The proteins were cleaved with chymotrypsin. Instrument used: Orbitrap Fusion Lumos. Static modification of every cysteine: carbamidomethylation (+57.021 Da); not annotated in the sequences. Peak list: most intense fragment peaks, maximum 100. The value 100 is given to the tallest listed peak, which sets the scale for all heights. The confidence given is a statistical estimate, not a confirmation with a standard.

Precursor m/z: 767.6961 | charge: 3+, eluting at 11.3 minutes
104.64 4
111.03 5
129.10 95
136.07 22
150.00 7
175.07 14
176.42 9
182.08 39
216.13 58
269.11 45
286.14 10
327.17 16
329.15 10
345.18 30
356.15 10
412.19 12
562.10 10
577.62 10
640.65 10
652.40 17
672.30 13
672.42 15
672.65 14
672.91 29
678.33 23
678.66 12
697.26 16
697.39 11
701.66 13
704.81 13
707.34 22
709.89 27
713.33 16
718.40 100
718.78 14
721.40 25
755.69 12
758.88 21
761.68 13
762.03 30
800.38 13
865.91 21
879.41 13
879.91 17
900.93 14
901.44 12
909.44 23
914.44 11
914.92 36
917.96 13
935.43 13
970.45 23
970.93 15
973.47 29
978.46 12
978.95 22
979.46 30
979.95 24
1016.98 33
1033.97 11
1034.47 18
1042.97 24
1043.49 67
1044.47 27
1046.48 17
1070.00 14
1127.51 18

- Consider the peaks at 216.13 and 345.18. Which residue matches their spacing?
  The peaks are 129.05 apart, matching glutamate (E) with residue mass 129.04.

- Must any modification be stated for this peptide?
  Yes, the following: deamidation on Q11.

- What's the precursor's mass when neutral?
  First m/z − 1.00728, then × 3: 2300.066 Da.

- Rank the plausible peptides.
  SKEQASASGAQ(deam)KGRTQGGSQSSY, probability 0.90

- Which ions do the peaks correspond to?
  136.07 -> immonium Y; 175.07 -> internal SS; 182.08 -> y1; 216.13 -> b2; 269.11 -> y2; 327.17 -> b3-H2O; 329.15 -> internal EQA; 345.18 -> b3; 356.15 -> y3; 761.68 -> prec-H2O+++; 762.03 -> prec-NH3+++; 800.38 -> y16++; 865.91 -> b18++; 879.41 -> y18++; 879.91 -> y18++ 13C; 900.93 -> b19-NH3++; 909.44 -> b19++; 914.92 -> y19++; 970.45 -> y20-NH3++; 973.47 -> b20++; 978.95 -> y20++; 979.46 -> y20++ 13C; 1016.98 -> b21++; 1034.47 -> y21-H2O++; 1043.49 -> y21++; 1046.48 -> b11; 1127.51 -> y11